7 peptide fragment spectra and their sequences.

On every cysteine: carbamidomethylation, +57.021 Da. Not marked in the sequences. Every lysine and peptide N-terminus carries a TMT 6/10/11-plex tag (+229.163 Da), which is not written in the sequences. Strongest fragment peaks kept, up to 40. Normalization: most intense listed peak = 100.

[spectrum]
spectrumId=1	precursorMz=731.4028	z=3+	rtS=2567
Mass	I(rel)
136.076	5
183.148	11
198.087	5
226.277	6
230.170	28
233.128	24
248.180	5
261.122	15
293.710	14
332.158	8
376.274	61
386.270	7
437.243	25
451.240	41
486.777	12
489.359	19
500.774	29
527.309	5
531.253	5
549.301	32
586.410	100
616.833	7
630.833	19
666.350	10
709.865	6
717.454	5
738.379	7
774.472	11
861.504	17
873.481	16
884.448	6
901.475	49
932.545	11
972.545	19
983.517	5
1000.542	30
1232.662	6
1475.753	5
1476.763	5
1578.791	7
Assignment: RPMASEVPYASGMPIK
Estimated confidence: 99%
Competing matches: none close
Intensity explained: 86%
Measured neutral mass: 2191.187 Da
Ion assignments:
immonium Y 136.076
tag ion 230.170
PY-CO internal 233.128
PY internal 261.122
y_3++ 293.710
PYA internal 332.158
y_1 376.274
b_1 386.270
b_6++ 451.240
y_2 489.359
b_7++ 500.774
b_8++ 549.301
y_3 586.410
b_9++ 630.833
b_10++ 666.350
b_11++ 709.865
y_4 717.454
b_12++ 738.379
y_5 774.472
y_6 861.504
a_6 873.481
b_6-NH3 884.448
b_6 901.475
y_7 932.545
a_7 972.545
b_7-NH3 983.517
b_7 1000.542
b_12 1475.753
b_12 iso1 1476.763

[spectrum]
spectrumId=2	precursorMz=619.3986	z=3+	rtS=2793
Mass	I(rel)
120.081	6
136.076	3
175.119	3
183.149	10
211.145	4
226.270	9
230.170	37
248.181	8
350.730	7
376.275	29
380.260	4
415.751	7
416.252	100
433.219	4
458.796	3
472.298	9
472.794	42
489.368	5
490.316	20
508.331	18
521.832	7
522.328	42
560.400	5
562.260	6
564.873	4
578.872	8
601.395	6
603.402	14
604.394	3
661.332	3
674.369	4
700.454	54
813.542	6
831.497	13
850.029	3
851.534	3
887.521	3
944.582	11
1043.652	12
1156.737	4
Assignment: KEDIVIPLNK
Estimated confidence: 99%
Competing matches: none close
Intensity explained: 77%
Species: Homo sapiens
Measured neutral mass: 1855.174 Da
Ion assignments:
IP-CO internal 183.149
IP internal 211.145
tag ion 230.170
y_4++ 350.730
y_1 376.275
b_3++ 416.252
b_4++ 472.794
y_2 490.316
b_5++ 522.328
b_6++ 578.872
y_3 603.402
y_4 700.454
y_5 813.542
b_3 831.497
b_4 944.582
b_5 1043.652
b_6 1156.737

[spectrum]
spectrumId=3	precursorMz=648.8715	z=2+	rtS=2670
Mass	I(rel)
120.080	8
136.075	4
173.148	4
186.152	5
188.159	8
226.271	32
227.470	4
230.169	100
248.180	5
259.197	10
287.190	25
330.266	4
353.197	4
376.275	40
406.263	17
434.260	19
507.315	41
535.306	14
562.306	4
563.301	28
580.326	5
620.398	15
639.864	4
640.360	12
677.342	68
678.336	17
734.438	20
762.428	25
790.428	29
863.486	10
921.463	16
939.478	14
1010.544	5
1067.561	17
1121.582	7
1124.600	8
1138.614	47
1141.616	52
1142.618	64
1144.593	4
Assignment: GFENIMK
Estimated confidence: 99%
Competing matches: none close
Intensity explained: 62%
Species: Homo sapiens
Measured neutral mass: 1295.728 Da
Ion assignments:
immonium F 120.080
tag ion 230.169
a_1 259.197
b_1 287.190
y_1 376.275
a_2 406.263
b_2 434.260
y_2 507.315
a_3 535.306
b_3 563.301
y_3 620.398
prec-H2O++ 639.864
prec-NH3++ 640.360
b_4 677.342
y_4 734.438
a_5 762.428
b_5 790.428
y_5 863.486
b_6 921.463
y_6 1010.544

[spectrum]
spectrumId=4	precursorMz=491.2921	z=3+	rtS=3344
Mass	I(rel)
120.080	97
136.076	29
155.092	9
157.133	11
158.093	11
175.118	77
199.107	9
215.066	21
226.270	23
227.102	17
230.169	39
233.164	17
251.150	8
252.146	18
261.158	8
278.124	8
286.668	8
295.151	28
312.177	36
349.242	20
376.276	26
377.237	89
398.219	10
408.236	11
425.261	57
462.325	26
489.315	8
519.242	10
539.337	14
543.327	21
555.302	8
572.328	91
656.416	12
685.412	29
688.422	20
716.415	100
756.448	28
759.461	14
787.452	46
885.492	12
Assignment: FLPEALFLHR
Estimated confidence: 99%
Competing matches: none close
Intensity explained: 81%
Species: Homo sapiens
Measured neutral mass: 1470.854 Da
Ion assignments:
immonium F 120.080
y_1-NH3 158.093
y_1 175.118
PE-CO internal 199.107
PE internal 227.102
tag ion 230.169
LF-CO internal 233.164
LH internal 251.150
LF internal 261.158
y_4++ 286.668
y_2-NH3 295.151
y_2 312.177
a_1 349.242
b_1 377.237
FLH internal 398.219
y_3-NH3 408.236
y_3 425.261
a_2 462.325
y_4-NH3 555.302
y_4 572.328
y_5 685.412
a_4 688.422
b_4 716.415
y_6 756.448
a_5 759.461
b_5 787.452
y_7 885.492

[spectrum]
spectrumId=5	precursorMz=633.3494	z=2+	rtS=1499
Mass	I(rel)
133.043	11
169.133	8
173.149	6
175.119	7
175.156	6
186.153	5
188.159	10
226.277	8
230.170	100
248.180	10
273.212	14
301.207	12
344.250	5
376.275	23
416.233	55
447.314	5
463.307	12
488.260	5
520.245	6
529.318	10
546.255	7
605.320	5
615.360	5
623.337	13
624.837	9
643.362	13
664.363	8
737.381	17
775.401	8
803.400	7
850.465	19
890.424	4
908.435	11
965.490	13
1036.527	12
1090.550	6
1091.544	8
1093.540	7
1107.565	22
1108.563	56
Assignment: ADLNCSK
Estimated confidence: 99%
Competing matches: none close
Intensity explained: 57%
Species: Homo sapiens
Measured neutral mass: 1264.684 Da
Ion assignments:
immonium C(cam) 133.043
tag ion 230.170
a_1 273.212
b_1 301.207
y_1 376.275
b_2 416.233
y_2 463.307
b_3 529.318
y_3 623.337
prec-NH3++ 624.837
b_4 643.362
y_4 737.381
y_5 850.465
b_6 890.424
y_6 965.490

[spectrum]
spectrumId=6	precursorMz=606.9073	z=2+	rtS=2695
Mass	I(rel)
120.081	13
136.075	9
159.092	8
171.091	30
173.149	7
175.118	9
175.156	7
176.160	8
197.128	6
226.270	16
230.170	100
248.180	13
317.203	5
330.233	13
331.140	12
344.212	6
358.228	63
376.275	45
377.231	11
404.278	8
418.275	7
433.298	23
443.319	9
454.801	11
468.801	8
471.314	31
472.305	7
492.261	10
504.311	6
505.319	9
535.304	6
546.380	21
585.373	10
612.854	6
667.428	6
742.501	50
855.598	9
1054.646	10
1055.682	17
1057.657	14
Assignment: QLPVLGK
Estimated confidence: 99%
Competing matches: none close
Intensity explained: 57%
Measured neutral mass: 1211.800 Da
Ion assignments:
PV internal 197.128
tag ion 230.170
a_1 330.233
b_1 358.228
y_1 376.275
y_2 433.298
a_2 443.319
b_2 471.314
y_3 546.380
b_4 667.428
y_5 742.501
y_6 855.598

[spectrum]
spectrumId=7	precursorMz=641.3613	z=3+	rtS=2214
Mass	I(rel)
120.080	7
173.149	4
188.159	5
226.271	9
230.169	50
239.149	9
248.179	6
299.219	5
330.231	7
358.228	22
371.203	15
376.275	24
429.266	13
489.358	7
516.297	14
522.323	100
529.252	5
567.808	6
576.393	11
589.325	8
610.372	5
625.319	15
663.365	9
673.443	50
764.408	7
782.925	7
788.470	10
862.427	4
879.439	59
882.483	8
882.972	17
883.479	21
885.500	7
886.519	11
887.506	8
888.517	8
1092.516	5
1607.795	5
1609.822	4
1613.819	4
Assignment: QASFTDVRDPSLK
Estimated confidence: 99%
Competing matches: none close
Intensity explained: 73%
Species: Homo sapiens
Measured neutral mass: 1921.062 Da
Ion assignments:
immonium F 120.080
tag ion 230.169
a_1 330.231
b_1 358.228
DVR internal 371.203
y_1 376.275
b_2 429.266
y_2 489.358
b_3 516.297
y_7++ 522.323
b_8++ 567.808
y_3 576.393
b_9++ 625.319
b_4 663.365
y_4 673.443
b_5 764.408
y_12++ 782.925
y_5 788.470
b_6 879.439

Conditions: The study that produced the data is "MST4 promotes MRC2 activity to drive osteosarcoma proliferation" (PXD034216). Taxon: Homo sapiens. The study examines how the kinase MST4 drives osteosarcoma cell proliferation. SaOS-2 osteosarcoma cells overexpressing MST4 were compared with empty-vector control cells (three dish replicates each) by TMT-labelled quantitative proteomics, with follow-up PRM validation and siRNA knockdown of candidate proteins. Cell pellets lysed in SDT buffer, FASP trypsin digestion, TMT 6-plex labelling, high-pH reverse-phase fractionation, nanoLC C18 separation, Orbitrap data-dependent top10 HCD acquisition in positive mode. Sample conditions: strain: SaOS-2; material: osteosarcoma cells; tmt mix: MST4 overexpression and empty vector control, three replicates each. Digestion of the proteins employed trypsin. Acquired on Orbitrap Fusion with HCD.